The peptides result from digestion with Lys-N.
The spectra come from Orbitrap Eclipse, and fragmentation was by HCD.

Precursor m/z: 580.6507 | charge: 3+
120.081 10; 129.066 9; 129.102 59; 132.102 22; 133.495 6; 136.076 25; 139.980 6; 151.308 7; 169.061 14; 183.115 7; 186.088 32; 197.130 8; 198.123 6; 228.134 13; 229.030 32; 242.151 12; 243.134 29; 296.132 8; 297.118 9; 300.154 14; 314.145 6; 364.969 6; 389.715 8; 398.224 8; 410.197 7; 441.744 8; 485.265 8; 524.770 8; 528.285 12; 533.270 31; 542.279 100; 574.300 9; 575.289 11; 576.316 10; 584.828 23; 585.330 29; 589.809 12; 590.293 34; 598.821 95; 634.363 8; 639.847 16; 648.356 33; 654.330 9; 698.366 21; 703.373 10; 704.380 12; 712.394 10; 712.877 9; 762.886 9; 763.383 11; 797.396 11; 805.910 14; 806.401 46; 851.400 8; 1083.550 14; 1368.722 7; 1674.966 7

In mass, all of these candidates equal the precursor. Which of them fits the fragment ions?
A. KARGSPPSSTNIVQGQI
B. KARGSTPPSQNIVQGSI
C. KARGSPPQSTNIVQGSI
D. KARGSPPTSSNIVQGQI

KARGSPPTSSNIVQGQI, candidate D.

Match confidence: confident, 99%
Matched peaks: 132.10 is y1, 183.12 is b2-NH3, 186.09 is QG internal, 228.13 is NI internal, 242.15 is y2-H2O, 243.13 is y2-NH3, 300.15 is y3-NH3, 314.15 is QGQ internal, 389.72 is b8-NH3++, 398.22 is b8++, 441.74 is b9++, 485.27 is b10++, 533.27 is b11-H2O++, 542.28 is b11++, 589.81 is b12-H2O++, 598.82 is b12++, 639.85 is b13-NH3++, 648.36 is b13++, 703.37 is b14-H2O++, 712.39 is b14++, 1083.55 is b11